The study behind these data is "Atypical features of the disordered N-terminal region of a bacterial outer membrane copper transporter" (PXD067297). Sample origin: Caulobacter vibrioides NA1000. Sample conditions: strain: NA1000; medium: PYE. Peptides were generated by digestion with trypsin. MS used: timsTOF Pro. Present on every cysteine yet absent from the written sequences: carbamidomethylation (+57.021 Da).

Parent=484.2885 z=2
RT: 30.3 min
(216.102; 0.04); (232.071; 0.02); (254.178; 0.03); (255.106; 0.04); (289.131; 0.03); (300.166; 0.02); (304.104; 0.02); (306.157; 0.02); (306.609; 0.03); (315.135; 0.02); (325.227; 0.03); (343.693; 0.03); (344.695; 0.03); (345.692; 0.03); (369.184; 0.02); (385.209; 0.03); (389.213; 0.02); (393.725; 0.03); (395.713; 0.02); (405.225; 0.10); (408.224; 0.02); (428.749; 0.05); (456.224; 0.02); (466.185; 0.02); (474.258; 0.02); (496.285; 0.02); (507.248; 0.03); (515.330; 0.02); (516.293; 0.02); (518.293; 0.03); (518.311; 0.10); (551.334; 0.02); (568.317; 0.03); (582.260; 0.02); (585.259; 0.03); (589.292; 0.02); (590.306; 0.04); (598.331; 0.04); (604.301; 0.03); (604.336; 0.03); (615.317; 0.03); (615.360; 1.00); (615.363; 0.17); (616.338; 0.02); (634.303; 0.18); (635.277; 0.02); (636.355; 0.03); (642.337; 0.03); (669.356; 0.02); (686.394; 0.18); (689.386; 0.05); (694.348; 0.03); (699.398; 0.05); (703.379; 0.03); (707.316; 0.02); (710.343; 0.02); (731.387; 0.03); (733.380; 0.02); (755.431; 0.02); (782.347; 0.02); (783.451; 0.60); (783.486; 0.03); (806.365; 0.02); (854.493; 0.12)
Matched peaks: 289.131 -> y2-17, 306.157 -> y2, 405.225 -> y3, 518.311 -> y4, 598.331 -> y5-17, 615.363 -> y5, 686.394 -> y6, 783.451 -> y7, 854.493 -> y8
Proposed peptide: IAPAPIVMR (confident, 99%)
Monoisotopic mass: 966.5685 Da; Precursor error: -6.2 ppm; Backbone bonds with an ion: 7 of 8; Protein match: Methyltransferase (CCNA_01246, A0A0H3C7H4); Organism: Caulobacter vibrioides; Precursor neutral mass: 966.562 Da; Residues the ladder does not order: M8-R9